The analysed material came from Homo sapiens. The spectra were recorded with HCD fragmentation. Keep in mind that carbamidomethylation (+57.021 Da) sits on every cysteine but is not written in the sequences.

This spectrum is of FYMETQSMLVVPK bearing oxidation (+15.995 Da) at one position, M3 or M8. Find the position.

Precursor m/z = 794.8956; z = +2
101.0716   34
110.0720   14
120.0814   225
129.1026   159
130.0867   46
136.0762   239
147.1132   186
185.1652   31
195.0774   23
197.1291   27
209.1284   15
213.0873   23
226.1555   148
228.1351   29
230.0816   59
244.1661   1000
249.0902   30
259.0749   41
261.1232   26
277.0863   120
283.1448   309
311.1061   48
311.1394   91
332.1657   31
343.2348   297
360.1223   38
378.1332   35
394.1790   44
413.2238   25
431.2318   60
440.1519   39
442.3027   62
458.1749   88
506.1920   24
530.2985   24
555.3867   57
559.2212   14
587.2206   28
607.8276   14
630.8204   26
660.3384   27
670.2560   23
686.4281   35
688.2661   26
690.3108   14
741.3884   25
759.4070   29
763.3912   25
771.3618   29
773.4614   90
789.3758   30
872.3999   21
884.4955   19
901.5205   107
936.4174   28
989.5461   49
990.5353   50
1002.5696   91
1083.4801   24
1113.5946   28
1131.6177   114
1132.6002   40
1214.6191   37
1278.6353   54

It sits on M3: FYM[Oxidation]ETQSMLVVPK. A fit to y8 at 901.5205, y9 at 1002.5696 and y10 at 1131.6177 is obtained with M3 and not with M8.

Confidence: 99%
Fragment annotation: {"244.1661": "y2", "283.1448": "a2", "343.2348": "y3", "136.0762": "Imm-Y", "120.0814": "Imm-F", "147.1132": "y1", "129.1026": "y1-H2O", "226.1555": "y2-H2O", "277.0863": "internal M[Oxidation]E", "1131.6177": "y10", "901.5205": "y8", "1002.5696": "y9", "311.1394": "b2", "773.4614": "y7", "458.1749": "b3", "442.3027": "y4", "431.2318": "internal SMLV", "555.3867": "y5", "1278.6353": "y11", "311.1061": "internal YM[Oxidation]", "130.0867": "y1-NH3", "394.1790": "b3-CH4SO", "259.0749": "internal M[Oxidation]E-H2O", "440.1519": "internal YM[Oxidation]E", "360.1223": "internal M[Oxidation]ET-H2O", "378.1332": "internal M[Oxidation]ET", "686.4281": "y6", "101.0716": "Imm-Q", "332.1657": "internal SML", "249.0902": "internal M[Oxidation]E-CO", "1113.5946": "y10-H2O", "587.2206": "b4", "197.1291": "internal VP", "688.2661": "b5", "630.8204": "y11-H2O^2", "506.1920": "internal M[Oxidation]ETQ", "1083.4801": "b9-CH4SO", "670.2560": "b5-H2O", "884.4955": "y8-NH3", "559.2212": "a4"}